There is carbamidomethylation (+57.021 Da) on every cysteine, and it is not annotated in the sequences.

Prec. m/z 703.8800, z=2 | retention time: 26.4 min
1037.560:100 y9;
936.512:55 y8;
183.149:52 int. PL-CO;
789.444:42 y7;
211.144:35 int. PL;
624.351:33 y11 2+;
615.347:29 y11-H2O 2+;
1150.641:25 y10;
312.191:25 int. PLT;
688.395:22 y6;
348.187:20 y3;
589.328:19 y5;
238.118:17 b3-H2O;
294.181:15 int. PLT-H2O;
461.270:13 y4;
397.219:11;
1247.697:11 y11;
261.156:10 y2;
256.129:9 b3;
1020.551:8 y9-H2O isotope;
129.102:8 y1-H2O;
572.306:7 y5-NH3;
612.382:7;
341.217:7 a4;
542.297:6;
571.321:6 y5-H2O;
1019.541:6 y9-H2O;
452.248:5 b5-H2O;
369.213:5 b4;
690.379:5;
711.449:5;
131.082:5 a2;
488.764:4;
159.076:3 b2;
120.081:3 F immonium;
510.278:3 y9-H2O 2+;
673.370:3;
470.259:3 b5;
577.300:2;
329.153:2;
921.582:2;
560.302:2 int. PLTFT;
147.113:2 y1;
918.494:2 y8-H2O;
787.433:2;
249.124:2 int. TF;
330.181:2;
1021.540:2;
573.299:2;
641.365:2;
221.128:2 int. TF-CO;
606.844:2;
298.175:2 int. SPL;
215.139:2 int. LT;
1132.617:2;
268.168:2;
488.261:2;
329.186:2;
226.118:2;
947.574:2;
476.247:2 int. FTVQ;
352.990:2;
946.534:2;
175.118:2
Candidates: {"ASPLTFTVQLSNK as its M+1 isotope": "high"}
Formula: C63H104N16O20
Bond coverage: 11 of 12
Protein's organism: Homo sapiens
Precursor neutral mass: 1405.745 Da (M+1 peak)
Order taken from the database: A1-S2

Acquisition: organism=Homo sapiens. The protease used was trypsin. Which fragmentation method? HCD.